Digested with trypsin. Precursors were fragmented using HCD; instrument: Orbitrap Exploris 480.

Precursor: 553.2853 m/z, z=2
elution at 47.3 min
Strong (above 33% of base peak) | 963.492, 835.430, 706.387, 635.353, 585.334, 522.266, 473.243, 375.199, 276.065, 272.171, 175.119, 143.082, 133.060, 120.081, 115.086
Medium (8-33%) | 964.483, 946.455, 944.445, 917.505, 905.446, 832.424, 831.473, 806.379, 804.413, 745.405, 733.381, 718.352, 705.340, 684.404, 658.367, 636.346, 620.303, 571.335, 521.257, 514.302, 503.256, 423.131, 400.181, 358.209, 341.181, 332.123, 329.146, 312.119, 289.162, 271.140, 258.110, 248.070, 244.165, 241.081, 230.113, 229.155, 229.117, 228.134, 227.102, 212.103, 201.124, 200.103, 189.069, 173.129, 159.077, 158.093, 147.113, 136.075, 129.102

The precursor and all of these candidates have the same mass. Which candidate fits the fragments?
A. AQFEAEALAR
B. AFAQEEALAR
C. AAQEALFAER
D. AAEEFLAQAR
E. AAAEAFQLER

The answer is C. Count the b and y ions that match: 2 for A, 1 for B, 10 for C, 3 for D and 3 for E.

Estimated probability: 99%
Annotation:
mz,ion
175.119,y1
375.199,y3
522.266,y4
635.353,y5
706.387,y6
835.430,y7
963.492,y8
143.082,b2
271.140,b3
400.181,b4
158.093,y1-NH3
946.455,y8-NH3
473.243,y8-H2O++
115.086,a2
200.103,AQ internal
230.113,QE-CO internal
258.110,QE internal
329.146,AQE internal
120.081,imm(F)